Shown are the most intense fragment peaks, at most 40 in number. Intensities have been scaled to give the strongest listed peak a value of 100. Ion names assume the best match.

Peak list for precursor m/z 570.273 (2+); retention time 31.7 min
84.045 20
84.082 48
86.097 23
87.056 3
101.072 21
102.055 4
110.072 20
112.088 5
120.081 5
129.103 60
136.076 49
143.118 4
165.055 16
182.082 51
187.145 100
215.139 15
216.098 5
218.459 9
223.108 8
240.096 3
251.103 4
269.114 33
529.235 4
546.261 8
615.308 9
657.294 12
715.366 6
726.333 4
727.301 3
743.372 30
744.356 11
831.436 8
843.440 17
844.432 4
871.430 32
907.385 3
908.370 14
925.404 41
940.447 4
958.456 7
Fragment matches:
  182.08 y1 +Y
  269.11 y2 +S
  925.40 y7
  215.14 b2 +TL
  615.31 b5 +DRE
  743.37 b6 +Q
  871.43 b7 +Q
  958.46 b8 +S
  251.10 y2-H2O
  907.39 y7-H2O
  908.37 y7-NH3
  940.45 b8-H2O
  187.15 a2
  843.44 a7
  216.10 int. QS
  529.24 int. DREQ
  84.05 imm E-H2O
  86.10 imm L/I
  101.07 imm Q
  102.06 imm E
  112.09 imm R-NH3
  136.08 imm Y
Match: TLDREQQSY, 99%
Modified residues: none | Chemical formula: C47H74N14O19 | Explained intensity: 68% | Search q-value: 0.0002 | Source protein: Protocadherin gamma-B5 (PCDHGB5, Q9Y5G0) | Species: Homo sapiens | Residues whose order the peaks leave open: T1-L2, D3-E5

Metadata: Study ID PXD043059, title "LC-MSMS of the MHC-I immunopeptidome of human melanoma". Organism(s): Homo sapiens. Sample conditions: extract: MHC class I immunoprecipitated peptides. Digestion enzyme: none used. What were the spectra measured on? orbitrap.